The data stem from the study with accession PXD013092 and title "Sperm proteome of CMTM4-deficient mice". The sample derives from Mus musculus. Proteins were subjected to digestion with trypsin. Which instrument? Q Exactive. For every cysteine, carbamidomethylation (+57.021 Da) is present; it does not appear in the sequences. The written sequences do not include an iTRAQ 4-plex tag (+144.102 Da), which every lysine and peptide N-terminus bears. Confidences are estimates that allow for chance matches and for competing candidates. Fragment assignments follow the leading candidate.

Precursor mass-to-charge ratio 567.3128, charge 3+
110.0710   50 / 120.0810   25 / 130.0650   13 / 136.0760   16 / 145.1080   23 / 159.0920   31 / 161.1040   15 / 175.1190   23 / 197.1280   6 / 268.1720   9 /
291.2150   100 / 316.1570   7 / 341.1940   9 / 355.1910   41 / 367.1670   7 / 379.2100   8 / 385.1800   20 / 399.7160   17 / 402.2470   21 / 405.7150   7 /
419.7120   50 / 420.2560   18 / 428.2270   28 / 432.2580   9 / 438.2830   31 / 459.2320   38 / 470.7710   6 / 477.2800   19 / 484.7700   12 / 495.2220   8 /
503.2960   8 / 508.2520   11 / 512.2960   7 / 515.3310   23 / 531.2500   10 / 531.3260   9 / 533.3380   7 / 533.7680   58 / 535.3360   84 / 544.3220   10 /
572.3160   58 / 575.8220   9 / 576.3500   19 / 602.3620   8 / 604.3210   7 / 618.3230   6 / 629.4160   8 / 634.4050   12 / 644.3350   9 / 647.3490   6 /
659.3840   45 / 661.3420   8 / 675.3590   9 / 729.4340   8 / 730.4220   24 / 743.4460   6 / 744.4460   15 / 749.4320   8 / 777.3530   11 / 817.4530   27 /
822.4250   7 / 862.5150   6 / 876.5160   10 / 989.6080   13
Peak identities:
ion	m/z
y1+	291.2150
y2+	438.2830
y3+	535.3360
y3++	268.1720
y4+	634.4050
y5+	749.4320
y6+	862.5150
b3+	459.2320
b4+	572.3160
b5++	355.1910
b6++	419.7120
b8++	533.7680
a4+	544.3220
int VP	197.1280
int HELD	495.2220
imm H	110.0710
imm F	120.0810
intact tag	145.1080
Candidate: ENALHELDVPFK
Assignment confidence: very high, 99%
Not ruled out: nothing close
PTMs: only the fixed ones; Elemental formula: C72[13C]6H122N18[15N]2O22; Share of listed intensity explained: 50%; Bonds covered: 9 of 11; Organism: Mus musculus; Precursor neutral mass: 1698.917 Da; Order taken from the database: E1-A3